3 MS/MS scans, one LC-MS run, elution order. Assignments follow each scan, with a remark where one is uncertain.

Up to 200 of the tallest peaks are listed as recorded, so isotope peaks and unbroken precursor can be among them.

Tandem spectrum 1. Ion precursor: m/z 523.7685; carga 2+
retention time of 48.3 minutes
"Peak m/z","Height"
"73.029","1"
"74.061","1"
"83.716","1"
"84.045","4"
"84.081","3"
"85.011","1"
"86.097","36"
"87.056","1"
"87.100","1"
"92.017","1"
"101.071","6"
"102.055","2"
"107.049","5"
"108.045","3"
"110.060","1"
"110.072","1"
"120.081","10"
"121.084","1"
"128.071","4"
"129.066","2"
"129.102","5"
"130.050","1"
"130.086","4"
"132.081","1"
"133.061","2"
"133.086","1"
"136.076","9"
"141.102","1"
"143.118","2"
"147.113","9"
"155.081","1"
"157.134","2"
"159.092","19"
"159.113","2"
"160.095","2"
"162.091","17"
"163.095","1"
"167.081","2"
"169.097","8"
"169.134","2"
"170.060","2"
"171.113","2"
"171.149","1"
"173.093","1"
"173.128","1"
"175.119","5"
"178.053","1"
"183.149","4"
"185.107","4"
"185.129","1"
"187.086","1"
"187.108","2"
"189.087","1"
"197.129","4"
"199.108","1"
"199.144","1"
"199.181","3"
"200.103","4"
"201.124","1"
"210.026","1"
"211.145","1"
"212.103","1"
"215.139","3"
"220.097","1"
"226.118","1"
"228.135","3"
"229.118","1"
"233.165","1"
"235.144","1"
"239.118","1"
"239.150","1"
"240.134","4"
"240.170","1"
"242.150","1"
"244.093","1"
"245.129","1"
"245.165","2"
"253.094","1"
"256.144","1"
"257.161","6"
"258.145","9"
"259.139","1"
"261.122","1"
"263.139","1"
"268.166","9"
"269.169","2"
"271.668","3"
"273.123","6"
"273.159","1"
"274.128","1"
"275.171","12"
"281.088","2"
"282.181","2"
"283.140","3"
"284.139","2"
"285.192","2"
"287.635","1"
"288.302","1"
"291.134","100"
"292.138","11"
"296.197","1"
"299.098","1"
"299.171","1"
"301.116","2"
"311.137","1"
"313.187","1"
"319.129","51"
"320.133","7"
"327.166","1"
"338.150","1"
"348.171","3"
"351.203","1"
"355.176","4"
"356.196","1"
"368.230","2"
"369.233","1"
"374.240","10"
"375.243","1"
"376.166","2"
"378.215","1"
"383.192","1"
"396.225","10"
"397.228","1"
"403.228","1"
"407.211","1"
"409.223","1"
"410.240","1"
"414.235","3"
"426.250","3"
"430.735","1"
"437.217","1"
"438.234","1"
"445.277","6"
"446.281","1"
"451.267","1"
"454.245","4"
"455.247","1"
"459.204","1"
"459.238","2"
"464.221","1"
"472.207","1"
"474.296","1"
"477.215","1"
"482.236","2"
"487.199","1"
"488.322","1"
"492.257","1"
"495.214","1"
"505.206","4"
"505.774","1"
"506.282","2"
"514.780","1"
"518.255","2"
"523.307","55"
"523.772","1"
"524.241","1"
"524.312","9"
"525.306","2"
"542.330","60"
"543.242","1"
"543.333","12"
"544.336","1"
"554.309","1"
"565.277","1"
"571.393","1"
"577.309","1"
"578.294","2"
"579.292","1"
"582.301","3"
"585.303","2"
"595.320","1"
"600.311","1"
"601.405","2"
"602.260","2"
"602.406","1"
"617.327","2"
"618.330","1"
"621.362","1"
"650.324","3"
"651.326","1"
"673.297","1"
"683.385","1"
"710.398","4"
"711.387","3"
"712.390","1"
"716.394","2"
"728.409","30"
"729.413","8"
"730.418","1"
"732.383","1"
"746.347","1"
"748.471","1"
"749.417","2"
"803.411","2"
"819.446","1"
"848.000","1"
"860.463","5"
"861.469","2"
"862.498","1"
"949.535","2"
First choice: [Delta:H(2)C(2)]-EYWPAVQK
Confidence: 0.90
Assignments:
147.113,y1
275.171,y2
374.240,y3
445.277,y4
542.330,y5
271.668,y5²⁺
728.409,y6
319.129,b2
505.206,b3
602.260,b4
673.297,b5
129.102,y1-H2O
130.086,y1-NH3
257.161,y2-H2O
258.145,y2-NH3
711.387,y6-NH3
356.196,y6-NH3²⁺
301.116,b2-H2O
487.199,b3-H2O
128.071,a1
291.134,a2
477.215,a3
523.772,prec²⁺
141.102,internal-PA-CO
143.118,internal-AV-CO
169.097,internal-PA
171.113,internal-AV
228.135,internal-VQ
256.144,internal-WP-CO
268.166,internal-PAV
284.139,internal-WP
299.171,internal-AVQ
355.176,internal-WPA
396.225,internal-PAVQ
454.245,internal-WPAV
84.045,immonium E-H2O
84.081,immonium K-NH3
101.071,immonium Q
102.055,immonium E
136.076,immonium Y
159.092,immonium W
160.095,immonium W isotope
269.169,internal-PAV isotope
292.138,a2 isotope
320.133,b2 isotope
375.243,y3 isotope
397.228,internal-PAVQ isotope
446.281,y4 isotope
455.247,internal-WPAV isotope
543.333,y5 isotope
544.336,y5 2nd isotope
712.390,y6-NH3 isotope
729.413,y6 isotope
730.418,y6 2nd isotope

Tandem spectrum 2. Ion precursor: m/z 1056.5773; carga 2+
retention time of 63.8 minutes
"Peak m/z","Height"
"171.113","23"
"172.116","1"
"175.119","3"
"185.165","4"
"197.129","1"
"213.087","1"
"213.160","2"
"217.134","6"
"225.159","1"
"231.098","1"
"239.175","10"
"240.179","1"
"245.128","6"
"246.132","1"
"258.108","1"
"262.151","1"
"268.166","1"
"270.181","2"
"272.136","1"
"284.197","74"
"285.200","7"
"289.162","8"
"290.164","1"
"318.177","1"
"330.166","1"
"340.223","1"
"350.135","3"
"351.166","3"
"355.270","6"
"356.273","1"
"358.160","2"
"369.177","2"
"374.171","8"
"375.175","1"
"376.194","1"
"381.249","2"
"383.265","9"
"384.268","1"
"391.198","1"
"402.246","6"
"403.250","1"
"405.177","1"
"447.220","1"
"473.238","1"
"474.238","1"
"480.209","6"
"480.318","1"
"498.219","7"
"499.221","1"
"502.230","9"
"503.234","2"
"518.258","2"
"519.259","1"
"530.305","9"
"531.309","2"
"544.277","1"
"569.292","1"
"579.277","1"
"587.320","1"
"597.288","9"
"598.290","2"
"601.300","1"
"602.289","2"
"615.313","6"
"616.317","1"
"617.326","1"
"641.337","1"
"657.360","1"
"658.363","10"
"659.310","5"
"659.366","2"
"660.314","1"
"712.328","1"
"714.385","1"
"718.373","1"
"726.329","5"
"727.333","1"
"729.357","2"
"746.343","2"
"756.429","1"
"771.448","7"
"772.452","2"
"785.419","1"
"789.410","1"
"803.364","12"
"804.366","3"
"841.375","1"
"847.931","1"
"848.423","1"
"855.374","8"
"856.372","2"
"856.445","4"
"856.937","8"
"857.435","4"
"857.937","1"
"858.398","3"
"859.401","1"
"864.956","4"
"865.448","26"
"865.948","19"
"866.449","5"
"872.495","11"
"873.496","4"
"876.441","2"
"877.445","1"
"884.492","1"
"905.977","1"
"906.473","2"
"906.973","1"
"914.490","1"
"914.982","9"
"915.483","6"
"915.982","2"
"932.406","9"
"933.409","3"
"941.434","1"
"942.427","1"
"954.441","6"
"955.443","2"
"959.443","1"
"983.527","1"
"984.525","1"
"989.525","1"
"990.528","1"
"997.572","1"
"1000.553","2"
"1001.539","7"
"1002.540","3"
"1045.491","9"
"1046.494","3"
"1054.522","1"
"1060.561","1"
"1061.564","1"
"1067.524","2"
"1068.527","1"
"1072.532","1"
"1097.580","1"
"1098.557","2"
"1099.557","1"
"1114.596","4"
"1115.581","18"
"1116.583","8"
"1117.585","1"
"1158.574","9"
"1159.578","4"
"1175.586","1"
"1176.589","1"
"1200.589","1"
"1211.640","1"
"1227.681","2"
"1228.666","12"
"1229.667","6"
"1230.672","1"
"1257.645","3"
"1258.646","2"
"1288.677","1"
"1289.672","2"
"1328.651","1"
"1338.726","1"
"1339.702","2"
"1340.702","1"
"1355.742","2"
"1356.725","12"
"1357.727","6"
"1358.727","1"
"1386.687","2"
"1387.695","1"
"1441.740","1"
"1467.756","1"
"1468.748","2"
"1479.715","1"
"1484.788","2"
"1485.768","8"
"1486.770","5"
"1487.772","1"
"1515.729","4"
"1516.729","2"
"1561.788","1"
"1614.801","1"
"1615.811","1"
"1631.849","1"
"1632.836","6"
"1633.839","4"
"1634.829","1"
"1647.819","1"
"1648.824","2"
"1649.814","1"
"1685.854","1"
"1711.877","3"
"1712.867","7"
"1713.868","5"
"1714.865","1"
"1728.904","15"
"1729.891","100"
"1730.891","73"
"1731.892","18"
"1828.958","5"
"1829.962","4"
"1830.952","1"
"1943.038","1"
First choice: AVIVPFEQLNQ[Deamidated]TLQQINR
Confidence: 0.55
Next best: AVIVPFEQLN[Deamidated]QTLQQINR 0.45
Localization is not certain.
Assignments for the first candidate:
175.119,y1
289.162,y2
402.246,y3
530.305,y4
658.363,y5
771.448,y6
872.495,y7
1001.539,y8
1115.581,y9
1228.666,y10
1356.725,y11
1485.768,y12
1632.836,y13
1729.891,y14
865.448,y14²⁺
1828.958,y15
914.982,y15²⁺
171.113,b2
284.197,b3
383.265,b4
480.318,b5
756.429,b7
884.492,b8
997.572,b9
272.136,y2-NH3
641.337,y5-NH3
983.527,y8-H2O
1097.580,y9-H2O
1098.557,y9-NH3
1211.640,y10-NH3
1339.702,y11-NH3
1467.756,y12-H2O
1468.748,y12-NH3
1711.877,y14-H2O
1712.867,y14-NH3
856.445,y14-H2O²⁺
856.937,y14-NH3²⁺
905.977,y15-H2O²⁺
906.473,y15-NH3²⁺
355.270,a4
185.165,internal-VI-CO
197.129,internal-VP
213.087,internal-Q[Deamidated]T-H2O
213.160,internal-VI
217.134,internal-PF-CO
231.098,internal-Q[Deamidated]T
245.128,internal-PF
258.108,internal-EQ
374.171,internal-PFE
405.177,internal-FEQ
473.238,internal-VPFE
502.230,internal-PFEQ
518.258,internal-FEQL
615.313,internal-PFEQL
729.357,internal-PFEQLN
172.116,b2 isotope
246.132,internal-PF isotope
285.200,b3 isotope
290.164,y2 isotope
356.273,a4 isotope
375.175,internal-PFE isotope
384.268,b4 isotope
403.250,y3 isotope
503.234,internal-PFEQ isotope
519.259,internal-FEQL isotope
531.309,y4 isotope
616.317,internal-PFEQL isotope
617.326,internal-PFEQL 2nd isotope
659.366,y5 isotope
772.452,y6 isotope
857.435,y14-NH3²⁺ isotope
857.937,y14-NH3²⁺ 2nd isotope
865.948,y14²⁺ isotope
866.449,y14²⁺ 2nd isotope
873.496,y7 isotope
906.973,y15-NH3²⁺ isotope
915.483,y15²⁺ isotope
915.982,y15²⁺ 2nd isotope
984.525,y8-H2O isotope
1002.540,y8 isotope
1099.557,y9-NH3 isotope
1116.583,y9 isotope
1117.585,y9 2nd isotope
1229.667,y10 isotope
1230.672,y10 2nd isotope
1340.702,y11-NH3 isotope
1357.727,y11 isotope
1358.727,y11 2nd isotope
1486.770,y12 isotope
1487.772,y12 2nd isotope
1633.839,y13 isotope
1634.829,y13 2nd isotope
1713.868,y14-NH3 isotope
1714.865,y14-NH3 2nd isotope
1730.891,y14 isotope
1731.892,y14 2nd isotope
1829.962,y15 isotope
1830.952,y15 2nd isotope

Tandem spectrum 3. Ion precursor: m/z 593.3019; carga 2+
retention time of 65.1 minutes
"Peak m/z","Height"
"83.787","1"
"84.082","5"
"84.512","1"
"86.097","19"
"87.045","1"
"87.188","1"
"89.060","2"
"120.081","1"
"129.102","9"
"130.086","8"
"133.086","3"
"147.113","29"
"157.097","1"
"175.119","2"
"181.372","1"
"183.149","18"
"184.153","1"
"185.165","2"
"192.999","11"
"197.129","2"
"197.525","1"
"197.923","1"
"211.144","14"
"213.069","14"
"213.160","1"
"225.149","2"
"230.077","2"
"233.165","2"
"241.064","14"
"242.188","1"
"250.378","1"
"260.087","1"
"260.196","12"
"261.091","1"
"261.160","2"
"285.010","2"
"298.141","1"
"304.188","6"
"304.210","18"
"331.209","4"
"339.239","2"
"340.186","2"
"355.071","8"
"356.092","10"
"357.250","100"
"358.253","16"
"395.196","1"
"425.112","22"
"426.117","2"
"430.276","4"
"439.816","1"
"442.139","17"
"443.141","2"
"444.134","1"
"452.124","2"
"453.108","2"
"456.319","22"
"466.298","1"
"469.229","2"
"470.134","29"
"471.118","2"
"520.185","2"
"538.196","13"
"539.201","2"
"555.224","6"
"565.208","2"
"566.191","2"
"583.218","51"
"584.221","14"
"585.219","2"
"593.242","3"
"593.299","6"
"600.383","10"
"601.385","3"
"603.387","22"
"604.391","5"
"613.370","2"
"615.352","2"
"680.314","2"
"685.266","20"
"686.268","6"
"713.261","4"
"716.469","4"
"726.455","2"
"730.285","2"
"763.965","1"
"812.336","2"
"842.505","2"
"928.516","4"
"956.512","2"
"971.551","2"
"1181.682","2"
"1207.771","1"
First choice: C[Pyro-carbamidomethyl]PDNLFVPLK
Confidence: 0.75
Next best: something unlisted 0.25
Assignments:
147.113,y1
260.196,y2
357.250,y3
456.319,y4
603.387,y5
716.469,y6
241.064,b2
356.092,b3
470.134,b4
583.218,b5
730.285,b6
129.102,y1-H2O
130.086,y1-NH3
242.188,y2-H2O
339.239,y3-H2O
928.516,y8-NH3
452.124,b4-H2O
453.108,b4-NH3
565.208,b5-H2O
566.191,b5-NH3
713.261,b6-NH3
812.336,b7-NH3
213.069,a2
442.139,a4
555.224,a5
593.299,prec²⁺
183.149,internal-PL-CO
197.129,internal-VP
211.144,internal-PL
230.077,internal-DN
233.165,internal-LF-CO
261.160,internal-LF
84.082,immonium K-NH3
86.097,immonium L/I
120.081,immonium F
184.153,internal-PL-CO isotope
358.253,y3 isotope
443.141,a4 isotope
584.221,b5 isotope
604.391,y5 isotope

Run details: Sample source (organism): Synechocystis sp. PCC 6803 substr. GT-I. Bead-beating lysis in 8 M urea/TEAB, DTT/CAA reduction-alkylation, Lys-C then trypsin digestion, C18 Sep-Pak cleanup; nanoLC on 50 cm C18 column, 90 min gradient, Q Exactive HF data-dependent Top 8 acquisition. Conditions of this sample: strain: PCC 6803 substrain GT-I; material: cells; medium: BG-11; setting: turbidostat photobioreactor, artificial day-night light regime, 7% CO2. The proteins were cleaved with trypsin. Spectra were acquired by HCD fragmentation; the instrument was Q Exactive HF.